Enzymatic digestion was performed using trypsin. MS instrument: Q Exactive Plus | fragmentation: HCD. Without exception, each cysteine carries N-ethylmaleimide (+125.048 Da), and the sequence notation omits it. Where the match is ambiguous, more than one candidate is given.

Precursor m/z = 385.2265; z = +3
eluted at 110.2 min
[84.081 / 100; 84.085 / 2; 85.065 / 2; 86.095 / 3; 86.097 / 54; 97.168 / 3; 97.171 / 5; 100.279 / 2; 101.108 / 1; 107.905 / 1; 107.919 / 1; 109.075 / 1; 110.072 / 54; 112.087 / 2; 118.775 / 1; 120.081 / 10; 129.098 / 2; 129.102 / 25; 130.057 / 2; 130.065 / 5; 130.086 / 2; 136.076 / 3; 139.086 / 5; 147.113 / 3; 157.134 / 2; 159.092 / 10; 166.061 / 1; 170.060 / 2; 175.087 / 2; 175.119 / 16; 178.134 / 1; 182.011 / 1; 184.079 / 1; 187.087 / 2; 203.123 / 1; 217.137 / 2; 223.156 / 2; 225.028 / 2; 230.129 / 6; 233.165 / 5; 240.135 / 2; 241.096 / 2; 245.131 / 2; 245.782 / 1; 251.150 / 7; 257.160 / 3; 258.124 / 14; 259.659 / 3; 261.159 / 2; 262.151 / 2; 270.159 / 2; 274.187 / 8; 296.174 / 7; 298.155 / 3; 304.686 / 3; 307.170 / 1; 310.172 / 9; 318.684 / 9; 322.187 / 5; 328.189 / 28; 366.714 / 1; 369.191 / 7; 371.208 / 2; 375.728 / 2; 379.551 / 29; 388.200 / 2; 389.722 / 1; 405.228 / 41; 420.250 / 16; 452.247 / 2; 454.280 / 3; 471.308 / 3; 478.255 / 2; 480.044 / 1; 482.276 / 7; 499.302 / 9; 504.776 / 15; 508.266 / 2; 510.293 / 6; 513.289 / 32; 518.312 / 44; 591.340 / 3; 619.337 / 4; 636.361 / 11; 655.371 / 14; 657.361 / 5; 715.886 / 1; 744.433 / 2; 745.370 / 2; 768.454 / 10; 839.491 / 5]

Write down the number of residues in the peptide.
Its length is 9 residues.

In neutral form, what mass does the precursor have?
1152.658 Da = 3 × (m/z − 1.00728).

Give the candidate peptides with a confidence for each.
KWALHIMVR
Posterior probability: 0.99
Also possible: none close

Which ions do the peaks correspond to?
{"175.119": "y1", "274.187": "y2", "405.228": "y3", "518.312": "y4", "259.659": "y4^2+", "655.371": "y5", "328.189": "y5^2+", "768.454": "y6", "839.491": "y7", "420.250": "y7^2+", "513.289": "y8^2+", "499.302": "b4", "636.361": "b5", "318.684": "b5^2+", "257.160": "y2-17", "388.200": "y3-17", "504.776": "y8-17^2+", "298.155": "b2-17", "369.191": "b3-17", "482.276": "b4-17", "619.337": "b5-17", "310.172": "b5-17^2+", "366.714": "b6-17^2+", "101.108": "a1", "471.308": "a4", "379.551": "p-17^3+", "217.137": "int IM-28", "223.156": "int LH-28", "230.129": "int WA-28", "245.131": "int IM", "251.150": "int LH", "258.124": "int WA", "322.187": "int ALH", "371.208": "int WAL", "508.266": "int WALH", "84.081": "imm K-17", "86.097": "imm L/I", "110.072": "imm H", "112.087": "imm R-17", "159.092": "imm W"}

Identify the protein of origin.
GH01576p (msk, Q86NK4), residues 263 to 271.